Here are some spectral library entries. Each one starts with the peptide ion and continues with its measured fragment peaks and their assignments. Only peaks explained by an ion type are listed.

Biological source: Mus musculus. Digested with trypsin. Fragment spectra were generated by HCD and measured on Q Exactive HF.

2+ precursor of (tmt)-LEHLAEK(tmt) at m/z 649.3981
110.07 114 imm(H)
223.16 42 int HL-CO
230.17 999 tag ion
249.10 49 int EH-H2O
251.15 59 int HL
267.11 87 int EH
315.26 268 a1
343.25 320 b1
376.28 355 y1
380.19 81 int EHL
444.30 177 a2
451.23 49 int EHLA
472.30 635 b2
505.32 257 y2
576.36 638 y3
581.36 228 a3
609.36 549 b3
689.44 407 y4
694.44 98 a4
722.44 323 b4
793.48 192 b5
826.50 298 y5
894.52 44 a6
922.52 143 b6
937.53 46 y6-H2O
955.54 163 y6
Match probability: 0.99

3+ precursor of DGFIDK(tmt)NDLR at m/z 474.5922
112.09 23 imm(R-NH3)
120.08 999 imm(F)
145.06 78 a2
158.09 51 y1-NH3
173.06 59 b2
175.12 261 y1
230.17 261 tag ion
271.18 59 y2-NH3
288.20 749 y2
292.13 45 a3
320.12 26 b3
403.23 20 y3
437.77 54 y5 2+
495.28 122 y6 2+
517.27 30 y4
551.82 68 y7 2+
587.33 132 int DK(tmt)N
653.87 18 y9 2+
702.36 177 int DK(tmt)ND
Match probability: 0.99

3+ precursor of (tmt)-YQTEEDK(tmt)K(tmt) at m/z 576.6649
136.08 98 imm(Y)
230.17 999 tag ion
365.24 84 a1
367.27 170 y2 2+
376.28 419 y1
393.23 89 b1
521.29 83 b2
668.38 39 y7 2+
751.38 52 b4
995.45 124 b6
Match probability: 0.99

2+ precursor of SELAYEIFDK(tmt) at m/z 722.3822
102.06 209 imm(E)
120.08 398 imm(F)
136.08 655 imm(Y)
189.09 311 a2
207.11 182 int AY-CO
217.08 981 b2
230.17 642 tag ion
235.11 197 int AY
265.12 90 int YE-CO
293.11 248 int YE
312.16 101 b3-H2O
330.17 463 b3
364.15 82 int AYE
376.28 999 y1
401.20 110 b4
491.30 346 y2
638.37 680 y3
751.46 355 y4
880.50 210 y5
1043.56 132 y6
Match probability: 0.99

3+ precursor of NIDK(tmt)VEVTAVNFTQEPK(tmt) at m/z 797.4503
120.08 70 imm(F)
173.09 43 int TA
183.11 52 int VT-H2O
200.14 139 a2
201.12 48 int VT
214.12 51 int VN
228.13 48 b2
229.12 49 int ID
230.11 59 int TQ
230.17 318 tag ion
234.12 44 int NF-CO
262.12 50 int NF
376.28 209 y1
473.29 76 int DK(tmt)
473.33 999 y2
572.36 59 int DK(tmt)V
584.36 111 y3-H2O
586.38 60 int IDK(tmt)
602.37 111 y3
685.44 30 int IDK(tmt)V
700.42 101 b4
701.40 97 int DK(tmt)VE
713.40 75 y4-NH3
730.43 84 y4
771.49 31 a5
799.49 92 b5
831.48 124 y5
928.53 160 b6
978.55 40 y6
1027.60 79 b7
1092.59 48 y7
1128.65 39 b8
1199.68 54 b9
Match probability: 0.99